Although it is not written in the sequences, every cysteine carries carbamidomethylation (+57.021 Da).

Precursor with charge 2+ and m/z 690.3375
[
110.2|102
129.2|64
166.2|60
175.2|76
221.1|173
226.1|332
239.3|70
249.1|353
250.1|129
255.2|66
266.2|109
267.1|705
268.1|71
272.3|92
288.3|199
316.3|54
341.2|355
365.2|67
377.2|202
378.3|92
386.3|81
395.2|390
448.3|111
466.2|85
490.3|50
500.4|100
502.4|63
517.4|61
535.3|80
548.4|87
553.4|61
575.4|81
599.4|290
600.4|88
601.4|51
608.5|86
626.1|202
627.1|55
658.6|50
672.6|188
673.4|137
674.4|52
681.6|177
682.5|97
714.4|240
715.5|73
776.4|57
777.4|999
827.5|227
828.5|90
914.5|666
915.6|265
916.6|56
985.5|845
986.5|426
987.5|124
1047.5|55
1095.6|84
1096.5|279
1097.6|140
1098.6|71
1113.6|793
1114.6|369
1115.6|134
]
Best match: EHQASLDVNNPR
Estimated confidence: confident
Lower-ranked matches: none in contention
PTMs: none
Molecular formula: C56H90N20O21
Mass error: +1.1 ppm
Explained intensity: 65%
Cleavages seen: 11 of 11
From protein: Cytochrome P450 2C8 (CYP2C8, P10632)
Protein positions: 250-261
Species: Homo sapiens
Order not shown by the fragments: none
Explained peaks:
[
110.2|102 <H immonium>
129.2|64 <?>
166.2|60 <?>
175.2|76 <y1>
221.1|173 <?>
226.1|332 <?>
239.3|70 <a2>
249.1|353 <b2-H2O>
250.1|129 <?>
255.2|66 <y2-NH3>
266.2|109 <?>
267.1|705 <b2>
268.1|71 <?>
272.3|92 <y2>
288.3|199 <?>
316.3|54 <?>
341.2|355 <?>
365.2|67 <?>
377.2|202 <b3-H2O>
378.3|92 <?>
386.3|81 <y3>
395.2|390 <b3>
448.3|111 <b4-H2O>
466.2|85 <b4>
490.3|50 <?>
500.4|100 <y4>
502.4|63 <?>
517.4|61 <?>
535.3|80 <b5-H2O>
548.4|87 <y10-H2O(2+)>
553.4|61 <b5>
575.4|81 <?>
599.4|290 <y5>
600.4|88 <y5 iso1>
601.4|51 <?>
608.5|86 <?>
626.1|202 <y11(2+)>
627.1|55 <?>
658.6|50 <?>
672.6|188 <?>
673.4|137 <?>
674.4|52 <?>
681.6|177 <precursor-H2O(2+)>
682.5|97 <?>
714.4|240 <y6>
715.5|73 <y6 iso1>
776.4|57 <?>
777.4|999 <?>
827.5|227 <y7>
828.5|90 <y7 iso1>
914.5|666 <y8>
915.6|265 <y8 iso1>
916.6|56 <?>
985.5|845 <y9>
986.5|426 <y9 iso1>
987.5|124 <?>
1047.5|55 <?>
1095.6|84 <y10-H2O>
1096.5|279 <y10-NH3>
1097.6|140 <y10-NH3 iso1>
1098.6|71 <?>
1113.6|793 <y10>
1114.6|369 <y10 iso1>
1115.6|134 <?>
]

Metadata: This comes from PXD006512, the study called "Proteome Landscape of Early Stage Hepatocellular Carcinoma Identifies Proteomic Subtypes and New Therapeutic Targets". Species: Homo sapiens. The digesting enzyme was trypsin. Fragmentation was carried out by HCD, with Orbitrap Fusion as the instrument. Fragment tolerance: 0.5 m/z.